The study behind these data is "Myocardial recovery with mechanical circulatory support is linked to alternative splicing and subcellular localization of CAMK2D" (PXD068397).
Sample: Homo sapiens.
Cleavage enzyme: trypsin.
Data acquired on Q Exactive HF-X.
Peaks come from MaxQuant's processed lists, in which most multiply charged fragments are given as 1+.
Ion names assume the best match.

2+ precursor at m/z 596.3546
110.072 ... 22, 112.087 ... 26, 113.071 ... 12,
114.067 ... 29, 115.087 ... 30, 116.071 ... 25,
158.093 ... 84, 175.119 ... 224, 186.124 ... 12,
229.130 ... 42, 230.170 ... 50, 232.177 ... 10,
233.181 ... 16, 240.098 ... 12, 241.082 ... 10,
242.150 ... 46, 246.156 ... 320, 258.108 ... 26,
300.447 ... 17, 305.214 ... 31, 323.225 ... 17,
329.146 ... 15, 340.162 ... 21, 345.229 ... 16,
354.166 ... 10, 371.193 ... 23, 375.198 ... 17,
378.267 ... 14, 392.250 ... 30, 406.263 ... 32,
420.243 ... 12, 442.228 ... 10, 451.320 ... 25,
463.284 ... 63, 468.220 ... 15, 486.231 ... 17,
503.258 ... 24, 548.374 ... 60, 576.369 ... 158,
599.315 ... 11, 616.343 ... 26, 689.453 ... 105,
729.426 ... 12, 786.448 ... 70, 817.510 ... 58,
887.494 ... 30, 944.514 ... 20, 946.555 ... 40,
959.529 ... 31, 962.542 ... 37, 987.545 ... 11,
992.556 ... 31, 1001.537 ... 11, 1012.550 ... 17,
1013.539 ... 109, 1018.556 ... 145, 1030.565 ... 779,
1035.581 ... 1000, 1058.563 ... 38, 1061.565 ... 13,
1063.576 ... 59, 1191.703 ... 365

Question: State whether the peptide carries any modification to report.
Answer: Yes, modified as follows: a TMTpro tag on the N-terminus.

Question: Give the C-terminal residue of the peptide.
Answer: The residue is arginine (R).

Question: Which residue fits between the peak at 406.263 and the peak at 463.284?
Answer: Observed 57.021, residue mass 57.021, matched to glycine (G).

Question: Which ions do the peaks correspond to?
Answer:
  1191.70 precursor
  246.16 y2
  175.12 y1
  576.37 b3
  689.45 b4
  158.09 y1-NH3
  786.45 y7
  463.28 b2
  548.37 a3
  817.51 b5
  229.13 y2-NH3
  946.56 b6
  406.26 b1
  305.21 whole tag
  112.09 imm(R-NH3)
  616.34 y5
  503.26 y4
  371.19 LQE internal
  375.20 y3
  486.23 y4-NH3
  329.15 QEA internal
  378.27 a1
  729.43 y6
  599.32 y5-NH3
  442.23 LQEA internal

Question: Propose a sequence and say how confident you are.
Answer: (+304.21)-TGILQEAR (99%)

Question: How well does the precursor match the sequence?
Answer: Calculation gives m/z 596.3545, hence an error of +0.2 ppm.